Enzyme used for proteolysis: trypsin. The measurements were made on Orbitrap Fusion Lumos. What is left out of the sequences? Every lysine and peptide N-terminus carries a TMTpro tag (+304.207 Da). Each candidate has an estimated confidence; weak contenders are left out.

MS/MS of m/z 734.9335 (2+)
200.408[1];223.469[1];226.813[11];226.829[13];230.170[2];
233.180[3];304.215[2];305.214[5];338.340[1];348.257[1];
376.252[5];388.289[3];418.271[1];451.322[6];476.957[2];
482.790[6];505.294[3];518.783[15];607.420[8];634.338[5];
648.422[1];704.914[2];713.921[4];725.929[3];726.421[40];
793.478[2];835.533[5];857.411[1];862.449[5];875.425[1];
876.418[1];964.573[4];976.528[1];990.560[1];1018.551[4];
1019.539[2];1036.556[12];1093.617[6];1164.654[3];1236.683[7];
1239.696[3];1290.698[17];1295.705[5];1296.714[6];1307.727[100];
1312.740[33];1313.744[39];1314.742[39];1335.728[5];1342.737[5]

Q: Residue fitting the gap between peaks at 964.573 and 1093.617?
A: The gap comes to 129.044. The residue that fits is glutamate (E), residue mass 129.043.

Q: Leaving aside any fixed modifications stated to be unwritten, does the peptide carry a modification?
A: No.

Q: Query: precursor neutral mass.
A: 1467.852 Da, the result of (m/z minus 1.00728) times 2.

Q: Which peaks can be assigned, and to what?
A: 451.322 -> y1 | 607.420 -> y2 | 835.533 -> y4 | 418.271 -> y4++ | 964.573 -> y5 | 482.790 -> y5++ | 1093.617 -> y6 | 376.252 -> b1 | 505.294 -> b2 | 634.338 -> b3 | 862.449 -> b5 | 1018.551 -> b6 | 348.257 -> a1 | 990.560 -> a6 | 725.929 -> precursor-H2O++ | 726.421 -> precursor-NH3++ | 305.214 -> intact tag

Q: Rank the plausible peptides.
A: AEEVERK (confidence 0.98)

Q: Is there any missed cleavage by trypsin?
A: 1 altogether: after R6.